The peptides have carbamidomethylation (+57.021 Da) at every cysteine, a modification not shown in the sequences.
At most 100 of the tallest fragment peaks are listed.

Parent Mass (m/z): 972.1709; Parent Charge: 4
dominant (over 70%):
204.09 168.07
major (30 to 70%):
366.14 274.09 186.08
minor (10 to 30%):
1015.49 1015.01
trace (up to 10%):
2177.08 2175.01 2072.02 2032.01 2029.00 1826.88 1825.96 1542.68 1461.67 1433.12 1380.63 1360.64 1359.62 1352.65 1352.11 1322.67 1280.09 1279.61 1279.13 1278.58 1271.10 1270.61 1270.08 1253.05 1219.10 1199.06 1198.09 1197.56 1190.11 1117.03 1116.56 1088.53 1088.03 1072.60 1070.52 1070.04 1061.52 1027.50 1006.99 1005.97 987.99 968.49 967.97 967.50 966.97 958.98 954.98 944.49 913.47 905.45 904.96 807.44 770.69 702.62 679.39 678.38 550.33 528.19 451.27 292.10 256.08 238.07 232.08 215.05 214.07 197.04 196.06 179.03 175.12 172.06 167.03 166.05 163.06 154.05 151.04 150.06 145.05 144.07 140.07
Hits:
1. FLN(HexNAc4Hex5Fuc1NeuAc1)ESYKHEQVYIR - fairly high
PTMs: an N-glycan of composition HexNAc4Hex5Fuc1NeuAc1 on N3 | Error: +0.9 ppm | Share of listed intensity explained: 69% | Organism: Homo sapiens | Neutral mass: 3884.654 Da | Order taken from the database: F1-E4, S5-Y6, Y12-I13
What each peak is: 144.07 = HexNAc fragment, 168.07 = HexNAc-2H2O, 175.12 = y1+, 186.08 = HexNAc-H2O, 204.09 = HexNAc, 274.09 = NeuAc-H2O, 292.10 = NeuAc, 366.14 = HexHexNAc, 451.27 = y3+, 528.19 = Hex2HexNAc, 550.33 = y4+, 678.38 = y5+, 807.44 = y6+, 913.47 = Y0++, 944.49 = y7+, 1015.01 = Y1++, 1072.60 = y8+, 1088.03 = Y1+Fuc++, 1116.56 = Y2++, 1197.56 = Y3++, 1278.58 = Y4++, 1322.67 = y10+, 1359.62 = Y5++, 1825.96 = Y0+, 2029.00 = Y1+

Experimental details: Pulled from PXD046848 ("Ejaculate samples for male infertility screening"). Sample organism: Homo sapiens. The study compares the proteome of whole ejaculate with the proteomes of seminal plasma and spermatozoa separated from the same ejaculate. The aim is to judge whether ejaculate can serve as a simple specimen for protein markers of male fertility. Semen came from three healthy normozoospermic fertile donors; each fraction was measured by label-free shotgun proteomics with technical replicate injections. Sample details: material: seminal plasma; clinical group: healthy normozoospermic fertile. For digestion, trypsin was used. Instrument of acquisition: Q Exactive HF.